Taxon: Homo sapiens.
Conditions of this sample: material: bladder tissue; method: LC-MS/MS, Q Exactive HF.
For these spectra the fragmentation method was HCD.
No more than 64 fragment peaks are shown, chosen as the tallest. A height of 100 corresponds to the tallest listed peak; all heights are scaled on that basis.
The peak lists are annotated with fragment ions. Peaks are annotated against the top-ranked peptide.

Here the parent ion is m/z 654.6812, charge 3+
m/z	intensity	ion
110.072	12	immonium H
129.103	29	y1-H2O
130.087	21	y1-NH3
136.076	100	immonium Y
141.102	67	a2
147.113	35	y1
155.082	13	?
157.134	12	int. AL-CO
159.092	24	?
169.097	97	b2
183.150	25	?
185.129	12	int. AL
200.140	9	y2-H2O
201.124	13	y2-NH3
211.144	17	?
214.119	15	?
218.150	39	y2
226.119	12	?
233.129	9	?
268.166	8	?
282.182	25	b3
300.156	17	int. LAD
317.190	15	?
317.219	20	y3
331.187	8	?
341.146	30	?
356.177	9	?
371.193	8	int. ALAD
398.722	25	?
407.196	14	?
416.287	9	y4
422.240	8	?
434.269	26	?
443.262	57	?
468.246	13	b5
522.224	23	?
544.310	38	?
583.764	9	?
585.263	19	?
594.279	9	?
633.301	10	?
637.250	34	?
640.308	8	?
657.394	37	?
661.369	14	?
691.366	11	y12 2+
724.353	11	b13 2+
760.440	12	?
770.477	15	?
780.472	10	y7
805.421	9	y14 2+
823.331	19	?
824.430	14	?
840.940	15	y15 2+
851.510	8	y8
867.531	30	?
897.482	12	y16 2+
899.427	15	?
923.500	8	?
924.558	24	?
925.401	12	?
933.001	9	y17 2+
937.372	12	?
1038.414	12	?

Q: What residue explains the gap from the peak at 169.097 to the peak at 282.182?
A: It works out to 113.085, which fits leucine or isoleucine (L/I) (residue mass 113.084).

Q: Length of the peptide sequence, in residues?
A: Number of residues: 18.

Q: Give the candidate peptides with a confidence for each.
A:
1. PALADIYTEHAHQVVVAK 0.90
Probably co-isolated: VNAGDQPGADLGPLITPQAK (3+), giving 214.119 = b2, 443.262 = y4, 544.310 = y5, 585.263 = b6, 657.394 = y6, 770.477 = y7, 867.531 = y8, 924.558 = y9, 925.401 = b10